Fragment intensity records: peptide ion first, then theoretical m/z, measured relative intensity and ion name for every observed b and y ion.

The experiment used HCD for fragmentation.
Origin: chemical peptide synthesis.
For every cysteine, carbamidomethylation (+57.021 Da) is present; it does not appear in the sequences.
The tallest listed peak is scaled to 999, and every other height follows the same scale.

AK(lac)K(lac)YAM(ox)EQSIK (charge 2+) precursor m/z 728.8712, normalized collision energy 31
272.160, Intensität 999 b(2)
1185.582, Intensität 807 y(9)
472.277, Intensität 720 b(3)
985.466, Intensität 677 y(8)
822.403, Intensität 523 y(7)
147.113, Intensität 206 y(1)
693.353, Intensität 181 y(10)(2+)
347.229, Intensität 175 y(3)
751.365, Intensität 112 y(6)
593.295, Intensität 102 y(9)(2+)
475.287, Intensität 79 y(4)
635.340, Intensität 61 b(4)
604.330, Intensität 52 y(5)
260.197, Intensität 49 y(2)
706.377, Intensität 29 b(5)
1197.546, Intensität 25 b(9)
655.818, Intensität 21 b(10)(2+)
493.237, Intensität 10 y(8)(2+)
376.186, Intensität 10 y(6)(2+)
1110.514, Intensität 7 b(8)
853.412, Intensität 7 b(6)

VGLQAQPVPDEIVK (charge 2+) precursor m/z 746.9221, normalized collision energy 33
896.509, Intensität 999 y(8)
700.388, Intensität 781 y(6)
1095.604, Intensität 256 y(10)
147.113, Intensität 156 y(1)
398.240, Intensität 127 b(4)
488.308, Intensität 121 y(4)
270.181, Intensität 110 b(3)
469.277, Intensität 100 b(5)
246.181, Intensität 89 y(2)
157.097, Intensität 82 b(2)
597.336, Intensität 75 b(6)
799.456, Intensität 51 y(7)
603.335, Intensität 48 y(5)
359.265, Intensität 38 y(3)

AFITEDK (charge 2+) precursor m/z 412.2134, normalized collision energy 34
262.140, Intensität 999 y(2)
492.230, Intensität 989 y(4)
605.314, Intensität 684 y(5)
147.113, Intensität 412 y(1)
219.113, Intensität 314 b(2)
391.182, Intensität 266 y(3)
752.383, Intensität 115 y(6)
376.695, Intensität 110 y(6)(2+)
562.287, Intensität 15 b(5)
677.314, Intensität 14 b(6)

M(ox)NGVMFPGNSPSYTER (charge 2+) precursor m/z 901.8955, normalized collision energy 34
1107.506, Intensität 999 y(10)
1385.615, Intensität 283 y(12)
262.086, Intensität 265 b(2)
1254.575, Intensität 256 y(11)
175.119, Intensität 182 y(1)
319.107, Intensität 177 b(3)
418.175, Intensität 156 b(4)
752.357, Intensität 99 y(6)
1010.454, Intensität 77 y(9)
953.432, Intensität 43 y(8)
1541.705, Intensität 43 y(14)
839.389, Intensität 43 y(7)
304.162, Intensität 35 y(2)
549.216, Intensität 32 b(5)
554.257, Intensität 27 y(10)(2+)

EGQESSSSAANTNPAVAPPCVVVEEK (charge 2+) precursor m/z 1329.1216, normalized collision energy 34
1056.539, Intensität 999 y(9)
1127.577, Intensität 347 y(10)
1394.735, Intensität 259 y(13)
959.487, Intensität 132 y(8)
603.335, Intensität 90 y(5)

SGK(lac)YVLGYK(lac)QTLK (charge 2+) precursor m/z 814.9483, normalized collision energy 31
345.177, Intensität 999 b(3)
909.504, Intensität 639 y(7)
1022.588, Intensität 466 y(8)
1121.656, Intensität 274 y(9)
508.240, Intensität 264 b(4)
1284.720, Intensität 215 y(10)
607.309, Intensität 136 b(5)
489.303, Intensität 133 y(4)
689.419, Intensität 117 y(5)
361.245, Intensität 101 y(3)
852.483, Intensität 94 y(6)
147.113, Intensität 91 y(1)
720.393, Intensität 25 b(6)
260.197, Intensität 18 y(2)
777.414, Intensität 14 b(7)
511.798, Intensität 13 y(8)(2+)
940.477, Intensität 13 b(8)
145.061, Intensität 12 b(2)
1140.594, Intensität 6 b(9)
570.800, Intensität 4 b(9)(2+)
685.354, Intensität 4 b(11)(2+)
742.922, Intensität 4 y(11)(2+)
1369.700, Intensität 3 b(11)
1482.784, Intensität 2 b(12)
1541.857, Intensität 2 y(12)

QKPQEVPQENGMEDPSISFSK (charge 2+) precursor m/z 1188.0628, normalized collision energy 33
765.414, Intensität 999 y(7)
468.245, Intensität 413 y(4)
234.145, Intensität 167 y(2)
381.213, Intensität 119 y(3)
581.329, Intensität 77 y(5)
668.361, Intensität 68 y(6)
880.441, Intensität 62 y(8)
147.113, Intensität 59 y(1)
1610.712, Intensität 47 b(14)
1009.484, Intensität 38 y(9)